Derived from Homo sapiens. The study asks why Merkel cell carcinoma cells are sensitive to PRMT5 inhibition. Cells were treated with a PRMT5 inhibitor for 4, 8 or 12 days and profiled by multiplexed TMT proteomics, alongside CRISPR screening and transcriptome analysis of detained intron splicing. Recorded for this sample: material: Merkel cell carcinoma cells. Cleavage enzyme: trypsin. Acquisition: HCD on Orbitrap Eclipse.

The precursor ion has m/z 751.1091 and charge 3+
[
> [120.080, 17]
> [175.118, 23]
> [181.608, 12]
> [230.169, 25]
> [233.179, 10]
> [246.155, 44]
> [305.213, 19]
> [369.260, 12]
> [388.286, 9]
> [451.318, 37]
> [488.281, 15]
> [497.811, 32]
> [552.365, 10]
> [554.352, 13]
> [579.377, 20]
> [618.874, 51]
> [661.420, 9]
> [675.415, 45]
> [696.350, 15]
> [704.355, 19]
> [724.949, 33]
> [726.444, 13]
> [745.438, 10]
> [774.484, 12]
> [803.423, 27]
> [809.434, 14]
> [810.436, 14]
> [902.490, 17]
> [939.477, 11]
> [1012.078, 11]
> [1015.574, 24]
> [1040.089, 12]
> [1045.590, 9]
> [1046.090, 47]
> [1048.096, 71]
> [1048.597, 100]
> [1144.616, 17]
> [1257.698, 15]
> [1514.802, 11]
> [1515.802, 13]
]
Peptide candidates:
  [+304.2071]-K[+304.2071]QELELVVSELEAR (high)
Mass error: -1.1 ppm
Share of listed intensity explained: 49%
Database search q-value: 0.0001
Protein: Myosin-14 (MYH14, Q7Z406)
Neutral mass: 2250.305 Da
Residues the ladder does not order: Q2-E3, S9-E10, L11-E12
Interpreted peaks:
[
> [120.080, 17] none
> [175.118, 23] y1
> [181.608, 12] none
> [230.169, 25] none
> [233.179, 10] none
> [246.155, 44] y2
> [305.213, 19] whole tag
> [369.260, 12] b1^2
> [388.286, 9] none
> [451.318, 37] none
> [488.281, 15] y4
> [497.811, 32] b3^2
> [552.365, 10] none
> [554.352, 13] b4^2
> [579.377, 20] none
> [618.874, 51] b5^2
> [661.420, 9] none
> [675.415, 45] b6^2
> [696.350, 15] none
> [704.355, 19] y6
> [724.949, 33] b7^2
> [726.444, 13] none
> [745.438, 10] parent-17^3
> [774.484, 12] b8^2
> [803.423, 27] y7
> [809.434, 14] none
> [810.436, 14] none
> [902.490, 17] y8
> [939.477, 11] none
> [1012.078, 11] none
> [1015.574, 24] y9
> [1040.089, 12] none
> [1045.590, 9] none
> [1046.090, 47] none
> [1048.096, 71] none
> [1048.597, 100] none
> [1144.616, 17] y10
> [1257.698, 15] y11
> [1514.802, 11] y13
> [1515.802, 13] y13 M+1
]